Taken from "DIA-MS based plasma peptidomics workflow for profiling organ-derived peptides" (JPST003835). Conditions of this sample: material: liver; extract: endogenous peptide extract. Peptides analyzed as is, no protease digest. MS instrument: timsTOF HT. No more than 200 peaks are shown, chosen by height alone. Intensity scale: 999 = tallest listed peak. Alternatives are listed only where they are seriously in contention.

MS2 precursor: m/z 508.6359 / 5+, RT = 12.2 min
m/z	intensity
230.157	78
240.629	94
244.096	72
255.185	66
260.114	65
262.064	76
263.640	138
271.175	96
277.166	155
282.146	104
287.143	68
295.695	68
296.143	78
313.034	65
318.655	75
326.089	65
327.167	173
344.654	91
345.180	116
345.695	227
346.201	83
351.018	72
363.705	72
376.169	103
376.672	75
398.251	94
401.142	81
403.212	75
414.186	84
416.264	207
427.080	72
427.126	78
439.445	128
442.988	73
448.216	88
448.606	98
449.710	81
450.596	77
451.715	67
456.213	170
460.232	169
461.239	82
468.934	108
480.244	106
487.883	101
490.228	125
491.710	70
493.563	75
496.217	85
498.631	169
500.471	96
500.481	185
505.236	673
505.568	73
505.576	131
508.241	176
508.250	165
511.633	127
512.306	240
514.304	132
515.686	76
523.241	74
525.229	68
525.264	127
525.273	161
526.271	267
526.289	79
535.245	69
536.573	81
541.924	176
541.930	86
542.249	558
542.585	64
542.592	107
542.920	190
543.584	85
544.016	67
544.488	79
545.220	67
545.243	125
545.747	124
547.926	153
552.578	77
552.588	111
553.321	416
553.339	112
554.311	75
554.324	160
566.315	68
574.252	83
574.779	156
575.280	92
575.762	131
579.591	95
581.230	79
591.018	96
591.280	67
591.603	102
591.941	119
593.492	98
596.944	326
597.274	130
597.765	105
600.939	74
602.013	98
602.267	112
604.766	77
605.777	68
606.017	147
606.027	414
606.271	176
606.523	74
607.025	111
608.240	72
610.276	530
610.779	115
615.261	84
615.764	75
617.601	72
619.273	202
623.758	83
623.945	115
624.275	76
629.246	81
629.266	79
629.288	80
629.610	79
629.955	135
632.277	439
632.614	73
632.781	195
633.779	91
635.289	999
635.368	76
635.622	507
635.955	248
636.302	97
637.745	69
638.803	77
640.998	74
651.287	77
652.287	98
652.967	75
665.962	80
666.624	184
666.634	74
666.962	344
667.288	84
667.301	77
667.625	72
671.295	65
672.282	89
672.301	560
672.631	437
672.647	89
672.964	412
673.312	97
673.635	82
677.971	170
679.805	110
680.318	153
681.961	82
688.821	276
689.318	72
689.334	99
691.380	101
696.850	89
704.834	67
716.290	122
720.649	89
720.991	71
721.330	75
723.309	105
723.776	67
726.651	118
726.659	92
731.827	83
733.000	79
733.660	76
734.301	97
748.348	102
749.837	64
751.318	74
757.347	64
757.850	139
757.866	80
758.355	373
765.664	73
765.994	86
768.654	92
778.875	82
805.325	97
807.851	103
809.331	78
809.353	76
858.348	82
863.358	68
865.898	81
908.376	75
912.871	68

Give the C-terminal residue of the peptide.
Arginine [R].

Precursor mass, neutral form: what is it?
2538.143 Da, which is the difference m/z − 1.00728 multiplied by 5.

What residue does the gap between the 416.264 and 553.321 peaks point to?
That is a gap of 137.057, so it matches histidine (H) (residue mass 137.059).

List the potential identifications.
* TKDYQDFQHLDNDNDHHQLR 99%

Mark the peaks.
y3 +QLR 416.26; y4 +H 553.32; y4++ 277.17; y5++ +H 345.70; y6++ +D 403.21; y7++ +N 460.23; y10++ +DND 632.28; y11++ +L 688.82; y12++ +H 757.35; y12+++ 505.24; y13+++ +Q 547.93; y14+++ +F 596.94; y15+++ +D 635.29; y16+++ +Q 677.97; b3 +TKD 345.18; b5 +YQ 636.30; b5++ 318.66; b6++ +D 376.17; b7++ +F 449.71; b10++ +QHL 638.80; y2-NH3 271.18; y3-H2O 398.25; y7-NH3++ 451.72; y10-NH3++ 623.76; y11-NH3++ 680.32; y12-H2O++ 748.35; b3-H2O 327.17; b4-H2O 490.23; b5-NH3 619.27; b6-NH3 734.30; b6++ 13C 376.67; y12+++ 13C 505.57; y12+++ 13C 505.58; y4 13C 554.32; y14+++ 13C 597.27; y10++ 13C 632.78; y15+++ 13C 635.62; y15+++ 13C2 635.96; y11++ 13C 689.32

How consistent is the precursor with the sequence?
We calculate m/z 508.6327, so the error is +6.2 ppm.